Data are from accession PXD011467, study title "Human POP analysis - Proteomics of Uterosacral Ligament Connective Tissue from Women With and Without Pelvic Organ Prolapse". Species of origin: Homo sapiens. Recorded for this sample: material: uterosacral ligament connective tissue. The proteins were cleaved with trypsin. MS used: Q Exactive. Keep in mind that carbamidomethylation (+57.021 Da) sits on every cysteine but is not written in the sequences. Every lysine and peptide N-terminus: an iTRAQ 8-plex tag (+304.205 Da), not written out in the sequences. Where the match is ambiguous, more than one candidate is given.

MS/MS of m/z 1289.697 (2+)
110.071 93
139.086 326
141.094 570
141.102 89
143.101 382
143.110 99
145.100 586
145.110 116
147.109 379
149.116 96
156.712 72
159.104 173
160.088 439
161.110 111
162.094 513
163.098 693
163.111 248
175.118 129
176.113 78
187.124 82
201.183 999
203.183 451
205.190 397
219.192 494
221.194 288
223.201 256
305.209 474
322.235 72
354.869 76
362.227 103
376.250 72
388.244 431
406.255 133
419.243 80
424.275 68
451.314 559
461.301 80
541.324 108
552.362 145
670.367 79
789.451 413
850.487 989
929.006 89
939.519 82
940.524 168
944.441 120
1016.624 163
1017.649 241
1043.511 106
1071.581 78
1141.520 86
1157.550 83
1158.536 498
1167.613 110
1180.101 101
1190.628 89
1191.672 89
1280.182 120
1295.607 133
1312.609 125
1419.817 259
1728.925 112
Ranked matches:
1) TYTCNVDHKPSNTK via the M+1 peak (confident)
PTMs: only the fixed ones
Monoisotopic mass: 2576.3785 Da
Share of listed intensity explained: 24%
Bonds covered: 9 of 13
Precursor neutral mass: 2577.379 Da (M+1 peak)
Labelled peaks: y1+ (451.314) | y2+ (552.362) | y5+ (850.487) | b1+ (406.255) | b3+ (670.367) | b5+ (944.441) | b6+ (1043.511) | b7+ (1158.536) | b8+ (1295.607) | b7-NH3+ (1141.520) | a2+ (541.324) | prec-H2O++ (1280.182) | imm(H) (110.071) | whole tag (305.209)